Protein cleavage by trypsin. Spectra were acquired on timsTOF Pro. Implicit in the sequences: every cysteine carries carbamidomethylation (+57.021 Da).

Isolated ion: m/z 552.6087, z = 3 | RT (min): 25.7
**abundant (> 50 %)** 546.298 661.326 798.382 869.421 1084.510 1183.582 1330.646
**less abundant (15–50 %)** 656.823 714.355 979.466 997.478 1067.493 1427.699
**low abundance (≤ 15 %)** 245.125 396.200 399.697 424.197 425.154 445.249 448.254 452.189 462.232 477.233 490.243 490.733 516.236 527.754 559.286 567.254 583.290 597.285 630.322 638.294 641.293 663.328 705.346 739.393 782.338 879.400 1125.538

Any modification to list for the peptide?
None.

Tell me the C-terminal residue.
That is arginine (R).

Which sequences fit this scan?
VEPFVSQAHDTAAQR, probability 99%

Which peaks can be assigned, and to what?
445.249: y4
546.298: y5
661.326: y6
798.382: y7
399.697: y7++
869.421: y8
997.478: y9
1084.510: y10
1183.582: y11
1330.646: y12
1427.699: y13
714.355: y13++
979.466: y9-H2O
490.243: y9-H2O++
490.733: y9-NH3++
1067.493: y10-NH3
583.290: y11-H2O++
656.823: y12-H2O++
705.346: y13-H2O++
597.285: b11-H2O++
452.189: int(QAHD)
462.232: int(FVSQ)
559.286: int(PFVSQ)
630.322: int(PFVSQA)

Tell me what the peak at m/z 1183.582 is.
That's y11 at m/z 1183.582, in other words the last 11 residues (VSQAHDTAAQR), charge 1+.